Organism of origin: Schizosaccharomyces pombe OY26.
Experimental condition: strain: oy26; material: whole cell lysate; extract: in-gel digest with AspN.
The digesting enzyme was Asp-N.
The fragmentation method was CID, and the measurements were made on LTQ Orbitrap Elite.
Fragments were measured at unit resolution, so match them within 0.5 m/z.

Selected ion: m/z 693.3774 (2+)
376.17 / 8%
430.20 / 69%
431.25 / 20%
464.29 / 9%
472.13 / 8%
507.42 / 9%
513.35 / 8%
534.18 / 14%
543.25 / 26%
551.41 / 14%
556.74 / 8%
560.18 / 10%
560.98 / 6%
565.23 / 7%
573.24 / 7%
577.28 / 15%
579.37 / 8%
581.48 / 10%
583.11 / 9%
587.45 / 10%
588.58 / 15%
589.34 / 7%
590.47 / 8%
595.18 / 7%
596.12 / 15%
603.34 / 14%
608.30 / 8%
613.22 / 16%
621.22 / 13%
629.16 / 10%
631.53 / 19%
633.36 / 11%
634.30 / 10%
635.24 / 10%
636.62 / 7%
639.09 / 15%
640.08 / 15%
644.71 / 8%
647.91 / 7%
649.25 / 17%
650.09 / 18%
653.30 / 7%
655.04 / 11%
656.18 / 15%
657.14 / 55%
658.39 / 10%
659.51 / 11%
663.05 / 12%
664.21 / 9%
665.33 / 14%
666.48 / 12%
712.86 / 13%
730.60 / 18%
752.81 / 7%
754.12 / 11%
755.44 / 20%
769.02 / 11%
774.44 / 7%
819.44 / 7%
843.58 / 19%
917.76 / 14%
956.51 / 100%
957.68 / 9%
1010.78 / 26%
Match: DLFPSAVLIPQW 99%
Modifications: none
Chemical formula: C68H100N14O17
Cleavages seen: 6 of 11
From protein: Uncharacterized protein C17C9.11c (SPAC17C9.11c, Q10483)
Neutral mass: 1384.740 Da
Annotated peaks: 956.51: b9+, 430.20: y3+, 543.25: y4+, 755.44: y6+, 431.25: y3+ isotope, 843.58: b8+, 613.22: b6-H2O+, 656.18: y5+, 560.18: b5+, 957.68: b9+ isotope, 376.17: b3+